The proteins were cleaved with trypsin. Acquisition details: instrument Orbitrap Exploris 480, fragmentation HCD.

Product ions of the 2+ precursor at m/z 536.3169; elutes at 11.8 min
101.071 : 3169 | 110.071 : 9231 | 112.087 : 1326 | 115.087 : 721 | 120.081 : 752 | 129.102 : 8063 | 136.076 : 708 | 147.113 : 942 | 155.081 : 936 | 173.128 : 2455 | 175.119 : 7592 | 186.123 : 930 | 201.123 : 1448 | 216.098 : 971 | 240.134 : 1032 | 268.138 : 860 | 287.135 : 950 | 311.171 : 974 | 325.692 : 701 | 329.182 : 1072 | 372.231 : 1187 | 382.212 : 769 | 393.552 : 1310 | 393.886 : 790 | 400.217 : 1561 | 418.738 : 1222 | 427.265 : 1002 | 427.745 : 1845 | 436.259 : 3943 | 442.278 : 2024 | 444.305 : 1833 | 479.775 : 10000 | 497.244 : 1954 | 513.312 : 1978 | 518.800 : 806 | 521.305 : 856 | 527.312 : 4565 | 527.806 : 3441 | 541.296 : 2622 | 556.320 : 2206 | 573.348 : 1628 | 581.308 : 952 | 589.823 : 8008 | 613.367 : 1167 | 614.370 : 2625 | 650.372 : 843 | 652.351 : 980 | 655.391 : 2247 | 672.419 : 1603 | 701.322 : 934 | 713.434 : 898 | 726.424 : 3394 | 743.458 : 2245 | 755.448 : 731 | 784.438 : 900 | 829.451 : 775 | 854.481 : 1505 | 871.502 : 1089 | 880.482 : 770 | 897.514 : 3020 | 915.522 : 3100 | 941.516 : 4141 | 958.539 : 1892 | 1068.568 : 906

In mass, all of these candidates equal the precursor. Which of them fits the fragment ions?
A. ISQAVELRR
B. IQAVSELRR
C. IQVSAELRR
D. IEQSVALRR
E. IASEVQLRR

Answer: A (ISQAVELRR). The b and y ion matches total 14 for A, 6 for B, 6 for C, 5 for D and 5 for E.

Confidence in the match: secure
Peak annotations: [(175.119, "y1"), (444.305, "y3"), (573.348, "y4"), (672.419, "y5"), (743.458, "y6"), (372.231, "y6^2+"), (871.502, "y7"), (436.259, "y7^2+"), (958.539, "y8"), (479.775, "y8^2+"), (201.123, "b2"), (329.182, "b3"), (400.217, "b4"), (897.514, "b8"), (556.320, "y4-NH3"), (655.391, "y5-NH3"), (726.424, "y6-NH3"), (854.481, "y7-NH3"), (427.745, "y7-NH3^2+"), (941.516, "y8-NH3"), (311.171, "b3-H2O"), (382.212, "b4-H2O"), (880.482, "b8-NH3"), (173.128, "a2"), (527.312, "parent-H2O^2+"), (527.806, "parent-NH3^2+"), (216.098, "SQ internal"), (287.135, "SQA internal"), (101.071, "immonium Q"), (112.087, "immonium R-NH3")]